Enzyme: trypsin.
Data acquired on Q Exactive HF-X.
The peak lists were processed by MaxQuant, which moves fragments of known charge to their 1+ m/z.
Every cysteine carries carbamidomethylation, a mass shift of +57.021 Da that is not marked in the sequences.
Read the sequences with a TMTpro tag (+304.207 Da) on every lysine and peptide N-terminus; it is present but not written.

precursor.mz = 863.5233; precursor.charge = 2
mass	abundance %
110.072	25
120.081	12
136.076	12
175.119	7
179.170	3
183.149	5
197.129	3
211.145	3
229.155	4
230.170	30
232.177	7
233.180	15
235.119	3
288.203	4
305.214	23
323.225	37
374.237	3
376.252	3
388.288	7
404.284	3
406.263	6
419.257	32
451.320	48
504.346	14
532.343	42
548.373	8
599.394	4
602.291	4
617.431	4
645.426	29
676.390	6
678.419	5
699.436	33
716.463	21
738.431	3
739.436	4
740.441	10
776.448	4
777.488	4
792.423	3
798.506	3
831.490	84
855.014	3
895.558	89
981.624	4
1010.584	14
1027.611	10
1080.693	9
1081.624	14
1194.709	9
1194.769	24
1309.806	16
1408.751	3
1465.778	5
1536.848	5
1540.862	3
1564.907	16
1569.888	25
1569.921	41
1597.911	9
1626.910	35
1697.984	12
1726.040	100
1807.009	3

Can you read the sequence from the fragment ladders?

For the precursor at m/z 863.5233 in charge state 2+, the neutral mass is 1725.032 Da.

y series, read from the C-terminus, beginning at water plus a proton (19.018):
y1 451.320: +432.302 = K(+304.21)
y3 699.436: +248.116 = a mass that would fit F + T
y4 798.506: +99.070 = V
y5 895.558: +97.052 = P
y6 1010.584: +115.026 = D
y7 1081.624: +71.040 = A
y8 1194.709: +113.085 = L/I
Last y ion to whole peptide (MH+): 531.33 = a mass that would fit A + R, or L/I + N, or Q + V, after taking off the terminal +304.21

b ladder, read from the N-terminal end, beginning with a proton (1.007):
b1 419.257: +418.250 = N with the terminal +304.21
b2 532.343: +113.086 = L/I
b3 645.426: +113.083 = L/I
b4 716.463: +71.037 = A
b5 831.490: +115.027 = D
b7 1027.611: +196.121 = a mass that would fit P + V
Delta mass, final b ion to full peptide (MH+ minus water): 680.42 = a gap, left open

Reading, N- to C-terminus: NLLADPV<248.116>K (unresolved stretches are given as masses). I and L are not distinguished.

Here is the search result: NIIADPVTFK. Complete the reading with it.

The gap of 248.116 is TF, calculated 248.116.
Peptide mass: 1725.032 Da (calculated).

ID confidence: firm
Fragment matches: {"imm. F": 120.081, "internal PV": 197.129, "whole tag": 305.214, "b1": 419.257, "y1": 451.320, "a2": 504.346, "b2": 532.343, "a3": 617.431, "b3": 645.426, "y3": 699.436, "b4": 716.463, "y4": 798.506, "b5": 831.490, "parent-NH3++": 855.014, "y5": 895.558, "y6": 1010.584, "b7": 1027.611, "y7": 1081.624, "y8": 1194.709, "parent": 1726.040}